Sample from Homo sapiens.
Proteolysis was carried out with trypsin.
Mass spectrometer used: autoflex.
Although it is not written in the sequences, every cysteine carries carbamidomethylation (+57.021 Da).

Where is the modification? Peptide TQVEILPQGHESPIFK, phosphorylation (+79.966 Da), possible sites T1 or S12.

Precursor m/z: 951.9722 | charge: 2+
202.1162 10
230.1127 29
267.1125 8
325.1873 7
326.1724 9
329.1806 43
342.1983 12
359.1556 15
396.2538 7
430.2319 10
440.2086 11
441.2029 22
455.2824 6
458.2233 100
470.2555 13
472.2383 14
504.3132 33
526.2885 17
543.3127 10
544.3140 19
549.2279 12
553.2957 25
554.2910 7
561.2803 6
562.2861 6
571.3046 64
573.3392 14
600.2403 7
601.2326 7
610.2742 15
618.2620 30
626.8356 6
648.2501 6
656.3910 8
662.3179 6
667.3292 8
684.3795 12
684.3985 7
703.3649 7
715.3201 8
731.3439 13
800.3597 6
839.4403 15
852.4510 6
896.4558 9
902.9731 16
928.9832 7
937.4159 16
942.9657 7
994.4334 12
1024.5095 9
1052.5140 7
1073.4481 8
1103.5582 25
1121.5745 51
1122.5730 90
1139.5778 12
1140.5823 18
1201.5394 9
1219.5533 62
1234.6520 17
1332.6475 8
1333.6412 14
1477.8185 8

The peptide is TQVEILPQGHES(ph)PIFK; the site is S12. Judged by b4 at 458.2233, b5 at 571.3046 and y10 at 1219.5533, the fit is to S12 and not to T1.

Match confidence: very high, 99%
What each peak is: 458.2233 is b4 | 571.3046 is b5 | 1219.5533 is y10 | 1121.5745 is y10-H3PO4 | 329.1806 is b3 | 504.3132 is y4 | 230.1127 is b2 | 553.2957 is b5-H2O | 441.2029 is b4-NH3 | 1234.6520 is y11-H3PO4 | 902.9731 is prec-H3PO4^2 | 937.4159 is y7 | 610.2742 is y10^2 | 839.4403 is y7-H3PO4 | 573.3392 is y5-H3PO4 | 994.4334 is y8 | 342.1983 is int(VEI) | 440.2086 is b4-H2O | 543.3127 is a5 | 202.1162 is a2 | 1024.5095 is y9-H3PO4 | 896.4558 is y8-H3PO4 | 1201.5394 is y10-H2O | 1332.6475 is y11 | 656.3910 is a6 | 554.2910 is b5-NH3 | 684.3985 is b6 | 942.9657 is prec-H2O^2 | 852.4510 is y15-H3PO4^2 | 800.3597 is y6 | 455.2824 is int(VEIL) | 561.2803 is y10-H3PO4^2